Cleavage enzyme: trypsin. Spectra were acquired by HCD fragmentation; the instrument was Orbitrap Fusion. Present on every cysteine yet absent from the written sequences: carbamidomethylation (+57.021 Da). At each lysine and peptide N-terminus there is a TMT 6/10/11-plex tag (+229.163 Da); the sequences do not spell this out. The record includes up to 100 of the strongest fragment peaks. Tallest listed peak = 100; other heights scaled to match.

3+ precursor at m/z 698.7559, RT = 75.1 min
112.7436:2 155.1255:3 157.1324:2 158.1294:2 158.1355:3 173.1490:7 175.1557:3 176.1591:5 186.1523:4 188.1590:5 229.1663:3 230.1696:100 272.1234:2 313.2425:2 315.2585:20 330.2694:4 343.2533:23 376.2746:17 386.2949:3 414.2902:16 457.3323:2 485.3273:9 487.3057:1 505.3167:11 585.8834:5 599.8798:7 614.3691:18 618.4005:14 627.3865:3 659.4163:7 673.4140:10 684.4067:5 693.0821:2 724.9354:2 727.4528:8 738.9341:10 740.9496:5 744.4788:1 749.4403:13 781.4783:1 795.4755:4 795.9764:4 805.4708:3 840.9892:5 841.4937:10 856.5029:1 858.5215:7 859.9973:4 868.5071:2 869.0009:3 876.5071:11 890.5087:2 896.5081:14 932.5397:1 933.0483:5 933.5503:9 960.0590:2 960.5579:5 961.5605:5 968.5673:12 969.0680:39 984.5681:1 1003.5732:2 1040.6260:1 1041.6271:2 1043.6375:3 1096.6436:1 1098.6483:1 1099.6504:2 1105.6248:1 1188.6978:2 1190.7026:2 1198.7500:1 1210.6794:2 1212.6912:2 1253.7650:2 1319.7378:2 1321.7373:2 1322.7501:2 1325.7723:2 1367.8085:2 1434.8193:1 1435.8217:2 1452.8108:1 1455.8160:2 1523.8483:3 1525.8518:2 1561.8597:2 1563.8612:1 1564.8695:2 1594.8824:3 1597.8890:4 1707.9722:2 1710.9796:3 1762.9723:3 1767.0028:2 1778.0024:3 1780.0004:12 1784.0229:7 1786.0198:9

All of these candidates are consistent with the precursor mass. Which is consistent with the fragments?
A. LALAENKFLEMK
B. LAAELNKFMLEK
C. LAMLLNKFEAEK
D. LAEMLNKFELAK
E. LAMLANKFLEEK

Select B (LAAELNKFMLEK). Counting the matched b and y ions gives 17 for A, 25 for B, 8 for C, 6 for D and 8 for E.

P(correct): 0.99
Peak identities:
| m/z | ion |
|---|---|
| 230.1696 | whole tag |
| 272.1234 | int. AAE |
| 315.2585 | a1 |
| 343.2533 | b1 |
| 376.2746 | y1 |
| 386.2949 | a2 |
| 414.2902 | b2 |
| 457.3323 | a3 |
| 485.3273 | b3 |
| 487.3057 | y2-H2O |
| 505.3167 | y2 |
| 599.8798 | b7++ |
| 614.3691 | b4 |
| 618.4005 | y3 |
| 627.3865 | y6++ |
| 673.4140 | b8++ |
| 684.4067 | y7++ |
| 693.0821 | precursor-NH3+++ |
| 727.4528 | b5 |
| 738.9341 | b9++ |
| 740.9496 | y8++ |
| 749.4403 | y4 |
| 795.4755 | b10++ |
| 795.9764 | b10++ isotope |
| 805.4708 | y9++ |
| 840.9892 | y10++ |
| 841.4937 | b6 |
| 859.9973 | b11++ |
| 876.5071 | y11++ |
| 896.5081 | y5 |
| 1198.7500 | b7 |
| 1253.7650 | y6 |
| 1367.8085 | y7 |